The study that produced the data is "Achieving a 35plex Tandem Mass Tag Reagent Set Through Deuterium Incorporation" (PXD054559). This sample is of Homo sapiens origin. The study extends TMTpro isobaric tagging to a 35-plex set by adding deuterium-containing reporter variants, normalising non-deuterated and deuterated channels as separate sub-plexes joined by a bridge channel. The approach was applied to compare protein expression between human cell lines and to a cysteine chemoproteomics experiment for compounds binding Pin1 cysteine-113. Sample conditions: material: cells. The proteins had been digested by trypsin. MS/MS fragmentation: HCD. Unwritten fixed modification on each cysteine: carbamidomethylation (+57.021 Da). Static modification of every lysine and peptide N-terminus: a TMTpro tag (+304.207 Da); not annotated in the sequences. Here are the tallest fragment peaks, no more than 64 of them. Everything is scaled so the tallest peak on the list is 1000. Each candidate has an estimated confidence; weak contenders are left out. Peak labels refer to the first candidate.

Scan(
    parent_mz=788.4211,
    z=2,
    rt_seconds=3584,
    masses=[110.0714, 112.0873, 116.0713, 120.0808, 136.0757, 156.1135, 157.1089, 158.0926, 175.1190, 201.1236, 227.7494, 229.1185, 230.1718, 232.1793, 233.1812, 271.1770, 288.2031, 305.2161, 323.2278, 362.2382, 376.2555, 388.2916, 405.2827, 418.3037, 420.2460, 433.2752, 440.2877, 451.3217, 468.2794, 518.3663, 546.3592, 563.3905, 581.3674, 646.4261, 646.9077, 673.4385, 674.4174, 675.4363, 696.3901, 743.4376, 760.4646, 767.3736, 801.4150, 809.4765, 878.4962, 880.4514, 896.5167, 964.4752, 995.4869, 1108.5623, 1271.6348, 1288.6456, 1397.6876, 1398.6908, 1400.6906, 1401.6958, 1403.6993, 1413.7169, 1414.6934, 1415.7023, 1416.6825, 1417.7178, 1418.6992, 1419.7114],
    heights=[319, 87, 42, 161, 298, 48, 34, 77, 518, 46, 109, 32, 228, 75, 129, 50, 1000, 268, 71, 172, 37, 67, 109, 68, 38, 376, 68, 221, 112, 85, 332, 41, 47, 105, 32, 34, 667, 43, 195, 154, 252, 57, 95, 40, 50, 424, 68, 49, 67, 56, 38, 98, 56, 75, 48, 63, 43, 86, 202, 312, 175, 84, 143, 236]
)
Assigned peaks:
m/z 112.0873: R-NH3 immonium
m/z 136.0757: Y immonium
m/z 157.1089: y1-H2O
m/z 158.0926: y1-NH3
m/z 175.1190: y1
m/z 271.1770: y2-NH3
m/z 288.2031: y2
m/z 305.2161: tag ion
m/z 440.2877: a1
m/z 468.2794: b1
m/z 581.3674: b2
m/z 696.3901: b3
m/z 767.3736: y6
m/z 809.4765: b4
m/z 878.4962: b5-H2O
m/z 880.4514: y7
m/z 896.5167: b5
m/z 995.4869: y8
m/z 1108.5623: y9
m/z 1271.6348: b8-NH3
m/z 1288.6456: b8
Best match: YLDLSYNDIR
Certainty: secure
Mods: only the fixed ones; Formula: C65[13C]7H111N15[15N]2O22; Precursor mass error: +0.7 ppm; Share of listed intensity explained: 39%; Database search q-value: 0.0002; Species: Homo sapiens; Observed mass: 1574.828 Da; Stretches of unproven order: Y6-D8